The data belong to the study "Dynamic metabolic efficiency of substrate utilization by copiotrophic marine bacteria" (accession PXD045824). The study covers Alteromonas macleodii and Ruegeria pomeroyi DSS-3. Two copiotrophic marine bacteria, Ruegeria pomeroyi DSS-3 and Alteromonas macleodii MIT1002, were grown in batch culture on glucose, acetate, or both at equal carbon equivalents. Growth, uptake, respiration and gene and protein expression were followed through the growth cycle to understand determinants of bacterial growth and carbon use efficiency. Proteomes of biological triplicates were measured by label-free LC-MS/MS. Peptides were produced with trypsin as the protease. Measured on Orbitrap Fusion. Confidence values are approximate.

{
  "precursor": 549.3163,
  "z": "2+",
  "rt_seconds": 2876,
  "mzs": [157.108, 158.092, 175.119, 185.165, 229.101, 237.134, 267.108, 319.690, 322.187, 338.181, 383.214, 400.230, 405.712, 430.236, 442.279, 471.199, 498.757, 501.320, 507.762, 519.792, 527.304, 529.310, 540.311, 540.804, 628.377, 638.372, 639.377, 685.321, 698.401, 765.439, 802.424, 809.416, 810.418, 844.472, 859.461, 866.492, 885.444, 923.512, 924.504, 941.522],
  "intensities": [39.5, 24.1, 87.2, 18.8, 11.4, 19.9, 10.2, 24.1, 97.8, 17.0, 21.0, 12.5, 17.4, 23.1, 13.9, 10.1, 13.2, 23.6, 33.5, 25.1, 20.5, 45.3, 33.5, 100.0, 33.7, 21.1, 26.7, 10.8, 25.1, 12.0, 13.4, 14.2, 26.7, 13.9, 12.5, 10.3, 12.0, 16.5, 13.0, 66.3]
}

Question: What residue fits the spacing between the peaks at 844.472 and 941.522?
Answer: The interval measures 97.050 and matches proline (P), residue mass 97.053.

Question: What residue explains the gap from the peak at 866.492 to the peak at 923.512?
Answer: Gap of 57.020 observed, consistent with residue mass 57.021 for glycine (G).

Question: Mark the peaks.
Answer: y1 (175.119) | y4 (400.230) | y8 (844.472) | y9 (941.522) | b6 (698.401) | b8 (866.492) | b9 (923.512) | y1-H2O (157.108) | y1-NH3 (158.092) | y9-NH3 (924.504) | b2-NH3 (237.134) | parent-H2O^2 (540.311) | parent-NH3^2 (540.804)

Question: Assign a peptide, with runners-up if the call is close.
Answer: RPMVLTPAGR (0.99)

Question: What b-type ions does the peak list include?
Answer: b6, b8 and b9.

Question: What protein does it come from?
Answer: Transcriptional regulator, LysR family (SPO0980, Q5LUS3, Ruegeria pomeroyi), residues 56 to 65.

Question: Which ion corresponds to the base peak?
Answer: m/z 540.804 corresponds to parent-NH3^2, i.e. the whole peptide after loss of ammonia.

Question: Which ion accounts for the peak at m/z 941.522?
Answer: The peak at m/z 941.522 is the ion y9, which here means the last 9 residues (PMVLTPAGR), charge 1+.